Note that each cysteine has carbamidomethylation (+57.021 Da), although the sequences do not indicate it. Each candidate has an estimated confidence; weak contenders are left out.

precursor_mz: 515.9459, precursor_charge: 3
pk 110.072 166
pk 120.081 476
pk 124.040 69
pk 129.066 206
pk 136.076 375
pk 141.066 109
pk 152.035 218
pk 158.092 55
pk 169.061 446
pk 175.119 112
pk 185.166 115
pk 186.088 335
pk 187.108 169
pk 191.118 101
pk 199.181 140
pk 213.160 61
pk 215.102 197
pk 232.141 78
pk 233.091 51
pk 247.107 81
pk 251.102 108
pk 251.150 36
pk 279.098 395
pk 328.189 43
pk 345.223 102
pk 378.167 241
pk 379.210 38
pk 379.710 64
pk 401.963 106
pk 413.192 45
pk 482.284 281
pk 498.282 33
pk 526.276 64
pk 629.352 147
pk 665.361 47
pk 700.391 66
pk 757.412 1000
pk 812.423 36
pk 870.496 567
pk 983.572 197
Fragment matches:
mz,ion
110.072,H immonium
120.081,F immonium
129.066,internal-GA
136.076,Y immonium
158.092,a2+
169.061,b2-NH3+
175.119,y1+
185.166,internal-VL-CO
186.088,b2+
187.108,internal-DV-CO
213.160,internal-VL
215.102,internal-DV
232.141,y2+
251.102,internal-YD-CO
251.150,internal-HL
279.098,internal-YD
328.189,internal-DVL
345.223,y3+
378.167,internal-YDV
379.210,y7++
413.192,internal-GAFH
482.284,y4+
629.352,y5+
700.391,y6+
757.412,y7+
870.496,y8+
983.572,y9+
Interpretation: GQYDVLIGAFHLGR [high, 99%]
Mods: none
Monoisotopic mass: 1544.8100 Da
Share of listed intensity explained: 84%
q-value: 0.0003
Protein match: 2',3'-cyclic-nucleotide 2'-phosphodiesterase/3'-nucleotidase (HMPREF9195_00555, A0AA87TFS9)
Location: 246-259
Stretches of unproven order: G1-Q2, Y3-V5

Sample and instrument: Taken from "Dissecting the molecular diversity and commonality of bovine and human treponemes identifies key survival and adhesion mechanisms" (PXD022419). Sample details: material: cell pellet. Digestion of the proteins employed trypsin. Instrument = Q Exactive.